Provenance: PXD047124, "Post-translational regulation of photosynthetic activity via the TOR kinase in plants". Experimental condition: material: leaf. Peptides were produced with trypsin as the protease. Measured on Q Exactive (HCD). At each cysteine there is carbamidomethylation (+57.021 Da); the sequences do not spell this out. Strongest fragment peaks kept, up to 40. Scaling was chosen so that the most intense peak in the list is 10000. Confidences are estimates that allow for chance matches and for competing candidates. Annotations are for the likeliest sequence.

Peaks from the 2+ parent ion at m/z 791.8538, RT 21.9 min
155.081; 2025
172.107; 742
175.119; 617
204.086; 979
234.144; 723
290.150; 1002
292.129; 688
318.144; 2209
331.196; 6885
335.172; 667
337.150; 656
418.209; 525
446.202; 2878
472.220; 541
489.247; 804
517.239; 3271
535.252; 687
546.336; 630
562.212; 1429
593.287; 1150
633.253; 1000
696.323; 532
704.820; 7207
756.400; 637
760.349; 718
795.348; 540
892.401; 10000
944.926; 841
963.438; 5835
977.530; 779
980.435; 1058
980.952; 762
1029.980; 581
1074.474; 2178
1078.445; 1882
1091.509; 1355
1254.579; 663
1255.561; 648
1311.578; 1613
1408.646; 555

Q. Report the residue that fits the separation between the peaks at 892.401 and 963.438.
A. It works out to 71.037, which fits alanine (A) (residue mass 71.037).

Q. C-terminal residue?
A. That is lysine (K).

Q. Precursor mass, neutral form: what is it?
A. 1581.693 Da. Working: subtract the proton mass 1.00728 from the m/z, then multiply by 2.

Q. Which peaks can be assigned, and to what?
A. 892.401 y8; 704.820 y13++; 331.196 y3; 963.438 y9; 517.239 internal PGYQA; 446.202 internal PGYQ; 318.144 internal PGY; 1074.474 y10-NH3; 155.081 internal PG; 1311.578 y12; 562.212 internal PSDFD; 593.287 y5; 234.144 y2; 292.129 internal YQ; 795.348 y7

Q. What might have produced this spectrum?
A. SSPGYQAPSDFDPSK (high, 99%)

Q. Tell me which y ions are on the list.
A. y2, y3, y5, y7, y8, y9, y12 and y13.

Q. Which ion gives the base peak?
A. The ion y8 accounts for m/z 892.401: the last 8 residues (PSDFDPSK), charge 1+.